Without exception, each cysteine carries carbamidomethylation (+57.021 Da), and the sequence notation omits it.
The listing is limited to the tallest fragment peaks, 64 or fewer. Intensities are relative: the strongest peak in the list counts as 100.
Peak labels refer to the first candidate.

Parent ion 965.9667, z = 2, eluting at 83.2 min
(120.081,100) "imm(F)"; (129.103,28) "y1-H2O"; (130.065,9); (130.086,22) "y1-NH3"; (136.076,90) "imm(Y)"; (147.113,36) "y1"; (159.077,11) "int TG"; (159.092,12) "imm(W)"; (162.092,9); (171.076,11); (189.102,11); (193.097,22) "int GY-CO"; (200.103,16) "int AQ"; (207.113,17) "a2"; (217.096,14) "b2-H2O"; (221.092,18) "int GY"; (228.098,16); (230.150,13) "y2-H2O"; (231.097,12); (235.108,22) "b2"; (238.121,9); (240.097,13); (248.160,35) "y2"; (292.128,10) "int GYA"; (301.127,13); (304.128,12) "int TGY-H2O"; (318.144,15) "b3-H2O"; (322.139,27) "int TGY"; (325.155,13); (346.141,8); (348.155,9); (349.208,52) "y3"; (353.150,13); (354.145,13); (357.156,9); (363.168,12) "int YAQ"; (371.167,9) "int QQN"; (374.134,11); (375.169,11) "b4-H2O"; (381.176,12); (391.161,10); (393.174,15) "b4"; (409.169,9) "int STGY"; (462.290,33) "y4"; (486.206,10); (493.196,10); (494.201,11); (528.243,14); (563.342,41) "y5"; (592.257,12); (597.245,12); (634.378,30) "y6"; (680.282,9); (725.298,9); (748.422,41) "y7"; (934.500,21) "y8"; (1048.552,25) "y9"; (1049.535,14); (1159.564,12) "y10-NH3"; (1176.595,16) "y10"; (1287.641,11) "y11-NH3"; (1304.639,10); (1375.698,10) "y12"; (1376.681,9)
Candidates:
- FSTGYAQQNWNATLTTK, almost certain, 99%
Modified residues: none | Precursor mass error: -1.7 ppm | Matched intensity: 73% | Backbone bonds with an ion: 13 of 16 | Protein match: LPS-assembly protein LptD (imp, B4F2H9) | Location: 361-377 | Taxon: Proteus mirabilis | Measured neutral mass: 1929.919 Da

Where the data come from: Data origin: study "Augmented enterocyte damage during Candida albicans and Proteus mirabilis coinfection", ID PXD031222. Species listed for the study: Candida albicans and Proteus mirabilis HI4320. Digest: trypsin. Which instrument? Q Exactive HF.